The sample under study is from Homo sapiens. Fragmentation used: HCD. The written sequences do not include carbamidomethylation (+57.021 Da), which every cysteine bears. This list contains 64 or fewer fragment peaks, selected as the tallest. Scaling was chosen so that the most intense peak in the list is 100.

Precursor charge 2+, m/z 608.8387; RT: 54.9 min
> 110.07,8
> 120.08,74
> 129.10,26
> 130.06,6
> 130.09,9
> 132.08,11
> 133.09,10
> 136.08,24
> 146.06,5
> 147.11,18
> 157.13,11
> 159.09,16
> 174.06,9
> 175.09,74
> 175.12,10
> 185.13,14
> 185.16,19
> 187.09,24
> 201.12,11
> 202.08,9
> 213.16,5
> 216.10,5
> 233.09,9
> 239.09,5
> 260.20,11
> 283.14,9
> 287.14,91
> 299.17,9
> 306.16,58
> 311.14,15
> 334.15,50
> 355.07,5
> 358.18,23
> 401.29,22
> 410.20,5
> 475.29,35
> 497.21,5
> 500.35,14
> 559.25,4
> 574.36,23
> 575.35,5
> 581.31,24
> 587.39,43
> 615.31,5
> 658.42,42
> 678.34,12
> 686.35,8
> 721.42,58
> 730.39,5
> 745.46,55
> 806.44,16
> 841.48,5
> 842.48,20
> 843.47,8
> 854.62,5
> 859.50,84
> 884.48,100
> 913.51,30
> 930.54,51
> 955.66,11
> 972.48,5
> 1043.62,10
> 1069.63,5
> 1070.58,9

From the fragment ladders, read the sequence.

With a charge of 2+, the precursor at m/z 608.8387 amounts to 1215.663 Da as a neutral molecule.

y series from the C-terminal end, starting value H2O + H+ (19.018):
y(n) 401.29: +382.27 = a gap (residues unknown)
y(n) 500.35: +99.06 = V
y(n) 587.39: +87.04 = S
y(n) 658.42: +71.03 = A
y(n) 745.46: +87.04 = S
y(n) 859.50: +114.04 = N
y(n) 930.54: +71.04 = A
y(n) 1043.62: +113.08 = L/I
Step from the final y ion to the whole peptide (MH+): 173.05 = M with the terminal +42.01

The b ladder begins at 1.007 (a proton) and is read from the N-terminus:
b1 174.06: +173.05 = M with the terminal +42.01
b2 287.14: +113.08 = L/I
b3 358.18: +71.04 = A
b5 559.25: +201.07 = possibly N + S (order not shown)
b(n) 972.48: +413.23 = a gap (residues unknown)
Step from the last b ion to MH+ less water: 226.18 = maybe L/I + L/I

Joining the ladders at b 972.48 and y 401.29: 156.09 = R

From these steps alone: (ac)-MLANSASVR<226.18>. Mass does not tell L from I, so L stands for either.

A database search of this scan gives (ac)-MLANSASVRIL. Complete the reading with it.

- IL: calculated 226.168, observed 226.18
Whole peptide: calculated 1215.665 Da, measured 1215.663.

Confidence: high
Labelled peaks: y3 (401.29) | y4 (500.35) | y5 (587.39) | y6 (658.42) | y7 (745.46) | y8 (859.50) | y9 (930.54) | y10 (1043.62) | b1 (174.06) | b2 (287.14) | b3 (358.18) | b5 (559.25) | b9 (972.48) | y8-H2O (841.48) | y8-NH3 (842.48) | y9-NH3 (913.51) | a1 (146.06) | int. LAN (299.17)